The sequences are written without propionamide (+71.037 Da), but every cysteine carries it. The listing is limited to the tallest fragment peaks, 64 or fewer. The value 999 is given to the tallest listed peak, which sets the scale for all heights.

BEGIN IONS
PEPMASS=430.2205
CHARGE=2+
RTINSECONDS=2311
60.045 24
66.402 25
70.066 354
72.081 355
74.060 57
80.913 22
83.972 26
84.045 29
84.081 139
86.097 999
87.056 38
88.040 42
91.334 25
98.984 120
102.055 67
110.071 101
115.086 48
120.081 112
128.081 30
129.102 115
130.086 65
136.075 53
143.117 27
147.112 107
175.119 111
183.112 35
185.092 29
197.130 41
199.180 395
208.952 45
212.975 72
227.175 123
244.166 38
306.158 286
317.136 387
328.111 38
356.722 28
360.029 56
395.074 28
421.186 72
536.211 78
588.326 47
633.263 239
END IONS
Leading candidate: LLPDDMR, 0.99
Modified residues: none; Elemental formula: C36H62N10O12S; Explained intensity: 61%; Source protein: Long-chain-fatty-acid--CoA ligase (ACSL5, A0AAA9U1A1); Protein positions: 368-374; Protein's organism: Bos taurus; Neutral mass: 858.426 Da; Order not fixed by the main ion series: none
Peak annotations:
  175.119 y1
  306.158 y2
  421.186 y3
  536.211 y4
  633.263 y5
  317.136 y5^2+
  227.175 b2
  199.180 a2
  328.111 PDD internal
  70.066 P immonium
  86.097 L/I immonium
  88.040 D immonium

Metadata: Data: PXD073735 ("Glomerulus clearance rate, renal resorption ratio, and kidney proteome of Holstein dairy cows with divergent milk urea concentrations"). The sample was sourced from Bos taurus. Conditions of this sample: strain: German Holstein; material: kidney cortex and medulla; medium: total mixed ration, 15% crude protein. Proteins were digested with trypsin. Run on Q Exactive HF.